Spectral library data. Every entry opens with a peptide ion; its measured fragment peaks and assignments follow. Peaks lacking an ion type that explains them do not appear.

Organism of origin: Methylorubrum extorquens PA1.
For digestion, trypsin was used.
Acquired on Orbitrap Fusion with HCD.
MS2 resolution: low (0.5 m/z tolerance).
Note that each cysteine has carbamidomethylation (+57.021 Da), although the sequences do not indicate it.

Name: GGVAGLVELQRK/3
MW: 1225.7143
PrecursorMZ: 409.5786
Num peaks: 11
214.18 28 b3
386.65 24 y6(2+)
431.37 19 y3
443.51 24 y7(2+)
472.08 83 y8(2+)
507.58 97 y9(2+)
544.54 52 y4
673.52 100 y5
674.54 40 y5 13C
772.59 57 y6
773.63 26 y6 13C
Probability correct: 99%

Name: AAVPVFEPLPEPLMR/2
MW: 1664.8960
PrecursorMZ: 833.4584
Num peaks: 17
142.94 6 b2
242.10 12 b3
339.23 7 b4
419.39 5 y3
438.33 5 b5
476.82 21 y8(2+)
516.37 20 y4
585.42 5 b6
713.12 70 y12(2+)
742.66 40 y6
855.62 5 y7
952.68 100 y8
953.66 25 y8 13C
1081.72 15 y9
1082.67 4 y9 13C
1228.79 34 y10
1424.91 6 y12
Probability correct: 99%

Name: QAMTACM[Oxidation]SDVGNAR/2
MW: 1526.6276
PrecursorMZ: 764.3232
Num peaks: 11
175.12 21 y1
200.14 16 b2
415.25 15 b4-NH3
417.32 36 y4
516.39 25 y5
599.44 14 y11(2+)
631.52 11 y6
700.48 92 y13(2+)
718.51 21 y7
755.55 100 parent-H2O(2+)
1096.58 19 y10
Probability correct: 99%